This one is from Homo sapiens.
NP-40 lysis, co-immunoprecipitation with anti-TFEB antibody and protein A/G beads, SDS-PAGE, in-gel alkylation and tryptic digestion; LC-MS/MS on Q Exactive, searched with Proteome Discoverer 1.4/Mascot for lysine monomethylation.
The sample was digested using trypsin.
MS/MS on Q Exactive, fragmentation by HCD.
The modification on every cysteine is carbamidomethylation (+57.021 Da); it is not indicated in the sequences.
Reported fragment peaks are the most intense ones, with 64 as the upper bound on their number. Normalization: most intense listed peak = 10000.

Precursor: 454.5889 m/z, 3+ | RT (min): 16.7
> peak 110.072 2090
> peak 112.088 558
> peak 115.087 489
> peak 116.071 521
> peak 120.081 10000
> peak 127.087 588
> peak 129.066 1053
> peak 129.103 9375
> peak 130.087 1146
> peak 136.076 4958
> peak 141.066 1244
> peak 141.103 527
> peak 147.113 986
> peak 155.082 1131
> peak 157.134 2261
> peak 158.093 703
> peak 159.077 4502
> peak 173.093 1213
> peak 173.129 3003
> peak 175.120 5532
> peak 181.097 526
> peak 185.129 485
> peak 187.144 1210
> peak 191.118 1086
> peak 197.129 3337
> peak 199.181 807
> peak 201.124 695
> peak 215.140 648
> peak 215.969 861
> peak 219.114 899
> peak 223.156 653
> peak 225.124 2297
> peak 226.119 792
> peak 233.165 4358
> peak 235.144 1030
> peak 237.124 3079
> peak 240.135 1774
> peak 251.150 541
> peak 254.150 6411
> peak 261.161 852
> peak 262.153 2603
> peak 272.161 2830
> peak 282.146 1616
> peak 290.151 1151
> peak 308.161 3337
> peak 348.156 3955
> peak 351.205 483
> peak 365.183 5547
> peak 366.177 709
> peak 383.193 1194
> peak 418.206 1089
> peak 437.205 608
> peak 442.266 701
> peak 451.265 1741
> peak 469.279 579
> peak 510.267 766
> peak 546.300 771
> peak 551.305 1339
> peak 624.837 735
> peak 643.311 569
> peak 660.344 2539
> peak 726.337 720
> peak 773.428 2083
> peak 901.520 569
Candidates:
  LFAEKINKNER (very high)
PTMs: none
Molecular formula: C60H100N18O18
Error: -1.0 ppm
Matched intensity: 31%
Organism: Homo sapiens
Observed mass: 1360.745 Da
Residues whose order the peaks leave open: A3-E4, N9-E10
Identified fragments: 120.08 is F immonium | 175.12 is y1 | 233.17 is a2 | 348.16 is internal FAE | 660.34 is y5 | 773.43 is y6 | 451.27 is y7++ | 551.31 is y9++ | 418.21 is y3 | 261.16 is b2 | 546.30 is y4 | 624.84 is y10++ | 158.09 is y1-NH3 | 442.27 is internal AEKI | 643.31 is y5-NH3 | 901.52 is y7 | 112.09 is R-NH3 immonium